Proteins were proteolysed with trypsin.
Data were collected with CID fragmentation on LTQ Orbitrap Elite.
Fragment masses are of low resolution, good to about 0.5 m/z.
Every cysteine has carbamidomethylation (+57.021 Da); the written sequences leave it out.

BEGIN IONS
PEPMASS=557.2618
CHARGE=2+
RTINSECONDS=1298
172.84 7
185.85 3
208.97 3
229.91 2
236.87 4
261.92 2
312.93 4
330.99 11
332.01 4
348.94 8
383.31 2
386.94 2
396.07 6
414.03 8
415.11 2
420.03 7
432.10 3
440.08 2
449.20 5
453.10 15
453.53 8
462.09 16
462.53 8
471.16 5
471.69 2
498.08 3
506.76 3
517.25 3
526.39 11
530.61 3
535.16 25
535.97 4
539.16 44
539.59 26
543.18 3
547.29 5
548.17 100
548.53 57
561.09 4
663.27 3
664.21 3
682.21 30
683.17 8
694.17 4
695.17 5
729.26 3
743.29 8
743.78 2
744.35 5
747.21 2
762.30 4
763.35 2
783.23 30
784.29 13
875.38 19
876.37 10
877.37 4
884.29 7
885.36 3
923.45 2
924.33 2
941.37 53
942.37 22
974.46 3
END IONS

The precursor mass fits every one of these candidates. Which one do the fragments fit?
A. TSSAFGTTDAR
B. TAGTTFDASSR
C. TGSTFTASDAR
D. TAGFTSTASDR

Pick B, TAGTTFDASSR. Tally of matched b and y ions: 3 for A, 15 for B, 1 for C and 6 for D.

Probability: 99%
Peak assignments: {"261.92": "y2", "348.94": "y3", "420.03": "y4", "535.16": "y5", "682.21": "y6", "783.23": "y7", "884.29": "y8", "941.37": "y9", "172.84": "b2", "229.91": "b3", "330.99": "b4", "432.10": "b5", "694.17": "b7", "517.25": "y5-H2O", "923.45": "y9-H2O", "924.33": "y9-NH3", "462.09": "y9-H2O 2+", "312.93": "b4-H2O", "414.03": "b5-H2O", "561.09": "b6-H2O", "747.21": "b8-H2O", "548.17": "precursor-H2O 2+", "415.11": "b5-H2O 13C", "535.97": "y5 13C", "683.17": "y6 13C", "784.29": "y7 13C", "885.36": "y8 13C", "942.37": "y9 13C"}